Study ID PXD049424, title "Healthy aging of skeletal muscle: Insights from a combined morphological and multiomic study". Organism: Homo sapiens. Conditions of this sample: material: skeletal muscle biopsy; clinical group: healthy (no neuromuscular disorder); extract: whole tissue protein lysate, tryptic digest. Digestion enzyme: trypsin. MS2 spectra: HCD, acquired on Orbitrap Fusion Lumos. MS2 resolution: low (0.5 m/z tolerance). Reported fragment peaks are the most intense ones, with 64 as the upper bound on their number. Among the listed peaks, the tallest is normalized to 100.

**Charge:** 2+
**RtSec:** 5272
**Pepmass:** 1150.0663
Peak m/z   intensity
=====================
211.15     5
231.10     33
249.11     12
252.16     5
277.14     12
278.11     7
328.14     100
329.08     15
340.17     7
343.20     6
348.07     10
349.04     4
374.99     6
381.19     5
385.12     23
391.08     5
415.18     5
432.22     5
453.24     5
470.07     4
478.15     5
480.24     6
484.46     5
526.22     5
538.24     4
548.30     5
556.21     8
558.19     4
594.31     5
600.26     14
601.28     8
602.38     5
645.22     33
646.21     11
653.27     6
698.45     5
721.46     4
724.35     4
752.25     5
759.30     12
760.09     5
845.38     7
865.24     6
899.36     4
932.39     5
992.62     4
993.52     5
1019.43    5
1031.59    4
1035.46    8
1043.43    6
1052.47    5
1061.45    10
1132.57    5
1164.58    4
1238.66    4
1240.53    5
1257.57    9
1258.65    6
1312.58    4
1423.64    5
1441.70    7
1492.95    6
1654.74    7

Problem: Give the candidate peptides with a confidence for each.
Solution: YGVGEPLESEPVLAVNPYGPPD - very strong

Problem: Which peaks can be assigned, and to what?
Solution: [(231.10, "y2"), (328.14, "y3"), (385.12, "y4"), (548.30, "y5"), (645.22, "y6"), (759.30, "y7"), (1238.66, "y12"), (845.38, "b8"), (932.39, "b9"), (1061.45, "b10"), (1257.57, "b12"), (1441.70, "b14"), (1654.74, "b16"), (698.45, "b7-H2O"), (1043.43, "b10-H2O"), (1423.64, "b14-H2O"), (478.15, "a5"), (646.21, "y6 isotope"), (1258.65, "b12 isotope")]

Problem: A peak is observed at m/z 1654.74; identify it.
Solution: The peak at m/z 1654.74 is the ion b16, which here means the first 16 residues (YGVGEPLESEPVLAVN), charge 1+.

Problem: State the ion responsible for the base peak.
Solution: The ion y3 accounts for m/z 328.14: the last 3 residues (PPD), charge 1+.